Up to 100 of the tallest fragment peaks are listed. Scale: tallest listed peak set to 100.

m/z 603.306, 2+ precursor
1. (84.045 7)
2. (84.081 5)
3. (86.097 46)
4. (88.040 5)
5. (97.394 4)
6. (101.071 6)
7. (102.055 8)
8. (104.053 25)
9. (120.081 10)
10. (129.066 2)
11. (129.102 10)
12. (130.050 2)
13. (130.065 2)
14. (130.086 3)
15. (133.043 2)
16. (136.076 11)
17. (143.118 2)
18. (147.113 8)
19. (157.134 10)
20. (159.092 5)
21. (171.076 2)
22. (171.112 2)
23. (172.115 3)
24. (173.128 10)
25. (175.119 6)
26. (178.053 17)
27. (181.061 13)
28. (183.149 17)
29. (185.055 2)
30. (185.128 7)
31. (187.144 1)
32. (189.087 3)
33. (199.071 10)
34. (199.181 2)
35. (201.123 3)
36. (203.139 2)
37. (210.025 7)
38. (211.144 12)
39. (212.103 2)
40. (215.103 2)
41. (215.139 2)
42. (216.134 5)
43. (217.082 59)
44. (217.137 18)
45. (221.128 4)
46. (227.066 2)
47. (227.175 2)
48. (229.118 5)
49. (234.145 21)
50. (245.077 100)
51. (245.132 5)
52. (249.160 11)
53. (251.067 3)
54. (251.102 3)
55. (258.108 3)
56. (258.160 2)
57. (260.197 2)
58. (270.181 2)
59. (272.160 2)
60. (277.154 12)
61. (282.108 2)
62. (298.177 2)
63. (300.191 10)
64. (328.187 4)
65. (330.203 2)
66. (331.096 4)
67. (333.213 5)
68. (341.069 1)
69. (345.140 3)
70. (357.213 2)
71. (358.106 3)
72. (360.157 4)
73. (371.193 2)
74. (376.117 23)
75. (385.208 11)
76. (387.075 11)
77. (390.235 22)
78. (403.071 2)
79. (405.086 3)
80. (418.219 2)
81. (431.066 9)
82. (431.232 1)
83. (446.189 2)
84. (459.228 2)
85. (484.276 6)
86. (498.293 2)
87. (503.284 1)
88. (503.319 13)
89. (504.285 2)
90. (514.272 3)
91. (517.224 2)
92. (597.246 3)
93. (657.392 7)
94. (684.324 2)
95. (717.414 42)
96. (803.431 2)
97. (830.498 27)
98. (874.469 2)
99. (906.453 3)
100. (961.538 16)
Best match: DEMIDVIGVSK
Match probability: 99%
Matched intensity: 63% | Backbone bonds with an ion: 8 of 10 | From protein: 60S ribosomal protein L3-like (PLOB_00035902, A0ABN8P3H8) | Organism: Porites lobata | Observed mass: 1204.597 Da | Order taken from the database: D1-E2, D5-V6
Peak labels: 84.045 [immonium E-H2O] | 84.081 [immonium K-NH3] | 86.097 [immonium L/I] | 88.040 [a(1)] | 102.055 [immonium E] | 104.053 [immonium M] | 129.102 [y(1)-H2O] | 130.086 [y(1)-NH3] | 143.118 [internal-IG-CO] | 147.113 [y(1)] | 171.112 [internal-IG] | 201.123 [internal-ID-CO] | 215.103 [internal-DV] | 216.134 [y(2)-H2O] | 217.082 [a(2)] | 217.137 [internal-MI-CO] | 227.066 [b(2)-H2O] | 229.118 [internal-ID] | 234.145 [y(2)] | 245.077 [b(2)] | 245.132 [internal-MI] | 270.181 [internal-VIG] | 328.187 [internal-IDV] | 333.213 [y(3)] | 357.213 [internal-IGVS] | 358.106 [b(3)-H2O] | 360.157 [internal-MID] | 376.117 [b(3)] | 385.208 [internal-DVIG] | 390.235 [y(4)] | 459.228 [internal-MIDV] | 503.319 [y(5)] | 717.414 [y(7)] | 830.498 [y(8)] | 961.538 [y(9)]

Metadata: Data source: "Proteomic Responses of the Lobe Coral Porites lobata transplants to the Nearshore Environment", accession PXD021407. The sample was prepared from Porites lobata. Coral host S9 fraction in 6 M urea, centrifuged to remove zooxanthellae; reduced, alkylated, trypsin-digested; nanoLC C18 (5-35% acetonitrile, 90 min) on Q Exactive, top-20 DDA, triplicate injections, QC every 5th injection. Experimental condition: material: coral fragment; extract: host S9 post-mitochondrial protein fraction, tryptic digest. Proteolysis was carried out with trypsin. Instrument: Q Exactive; fragmentation: HCD.